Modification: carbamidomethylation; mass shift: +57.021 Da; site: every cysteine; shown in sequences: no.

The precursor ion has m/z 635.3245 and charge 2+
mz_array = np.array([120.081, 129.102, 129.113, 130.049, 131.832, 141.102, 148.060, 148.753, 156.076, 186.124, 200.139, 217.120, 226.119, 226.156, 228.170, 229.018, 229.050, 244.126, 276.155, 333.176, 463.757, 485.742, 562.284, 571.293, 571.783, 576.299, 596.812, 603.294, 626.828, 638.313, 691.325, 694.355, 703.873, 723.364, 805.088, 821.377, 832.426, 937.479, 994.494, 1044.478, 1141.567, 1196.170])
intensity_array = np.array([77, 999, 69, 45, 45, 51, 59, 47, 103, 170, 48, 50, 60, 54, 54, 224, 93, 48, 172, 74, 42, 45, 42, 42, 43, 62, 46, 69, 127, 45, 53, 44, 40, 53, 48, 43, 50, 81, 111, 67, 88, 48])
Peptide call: KPSYAFGSVGKE - confident, 99%
Modified residues: none
Molecular formula: C58H88N14O18
Mass error: -4.5 ppm
Cleavages seen: 7 of 11
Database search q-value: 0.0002
Protein match: Peptidyl-prolyl cis-trans isomerase FKBP4 (FKBP4, Q02790)
Position in protein: 222-233
Species: Homo sapiens
Ion assignments:
y1: 148.060
y2: 276.155
y3: 333.176
y6: 576.299
y7: 723.364
y11: 1141.567
b2: 226.156
b6: 694.355
b9: 937.479
b10: 994.494
y1-H2O: 130.049
y11-H2O(2+): 562.284
b8-NH3: 821.377
Imm-F: 120.081

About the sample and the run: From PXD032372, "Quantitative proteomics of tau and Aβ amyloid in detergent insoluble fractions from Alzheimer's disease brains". Sample organism: Homo sapiens. Sample details: material: frontal cortex; clinical group: Alzheimer's disease. Enzyme used for proteolysis: Lys-N. Acquired on Orbitrap Eclipse with HCD.